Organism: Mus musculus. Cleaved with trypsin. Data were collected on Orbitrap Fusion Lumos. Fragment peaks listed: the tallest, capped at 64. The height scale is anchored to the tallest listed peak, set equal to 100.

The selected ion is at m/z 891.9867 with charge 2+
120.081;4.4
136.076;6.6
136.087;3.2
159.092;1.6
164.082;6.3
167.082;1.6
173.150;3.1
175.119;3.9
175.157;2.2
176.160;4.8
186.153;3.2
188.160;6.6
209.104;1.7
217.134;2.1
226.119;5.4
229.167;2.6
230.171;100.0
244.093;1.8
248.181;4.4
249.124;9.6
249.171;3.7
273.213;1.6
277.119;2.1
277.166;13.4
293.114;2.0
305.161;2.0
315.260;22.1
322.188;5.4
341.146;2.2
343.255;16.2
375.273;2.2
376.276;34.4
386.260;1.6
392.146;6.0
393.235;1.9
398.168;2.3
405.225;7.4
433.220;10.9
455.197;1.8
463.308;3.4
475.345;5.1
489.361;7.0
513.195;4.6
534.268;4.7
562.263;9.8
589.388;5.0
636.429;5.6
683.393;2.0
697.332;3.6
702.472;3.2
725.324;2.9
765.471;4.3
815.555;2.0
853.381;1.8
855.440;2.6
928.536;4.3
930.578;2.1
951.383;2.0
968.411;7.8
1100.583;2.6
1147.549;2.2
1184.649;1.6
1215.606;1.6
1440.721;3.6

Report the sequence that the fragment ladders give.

Precursor m/z 891.9867 at 2+ works out to 1781.959 Da neutral mass.

y fragments, read from the C-terminus, starting with one water and one proton (19.018):
y1 376.276: +357.258 = K(+229.16)
y2 489.361: +113.085 = L/I
y3 636.429: +147.068 = F
y4 765.471: +129.042 = E
y5 928.536: +163.065 = Y
y7 1100.583: +172.047 = a gap consistent with D + G
y8 1215.606: +115.023 = D
y10 1440.721: +225.115 = a gap consistent with P + Q
Delta mass, final y ion to intact peptide (MH+): 342.25 = L/I with the terminal +229.16

b series | from N-terminus | start H+ (1.007):
b1 343.255: +342.248 = L/I with the terminal +229.16
b? 683.393: +340.138 = an unassigned stretch
b? 855.440: +172.047 = a gap consistent with D + G
b? 1147.549: +292.109 = a gap consistent with E + Y
From the last b ion up to MH+ less water: 617.41 = an unassigned stretch

These singly charged ions give only part of the sequence: [TMT6plex]-L<225.115>D<172.047>YEFLK[TMT6plex]. L stands for leucine or isoleucine, which have the same mass.

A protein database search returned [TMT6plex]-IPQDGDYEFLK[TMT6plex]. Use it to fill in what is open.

Gap 225.115 -> PQ (225.111)
Gap 172.047 -> GD (172.048)
Calculated mass 1781.961 Da; observed 1781.959 Da.

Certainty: very strong
Explained peaks:
F immonium 120.081
Y immonium 136.076
intact tag 230.171
a1 315.260
PQD internal 341.146
b1 343.255
y1 376.276
PQDG internal 398.168
y2 489.361
PQDGD internal 513.195
y3 636.429
b4 683.393
y4 765.471
b6 855.440
y5 928.536
y7 1100.583
b8 1147.549
y8 1215.606
y10 1440.721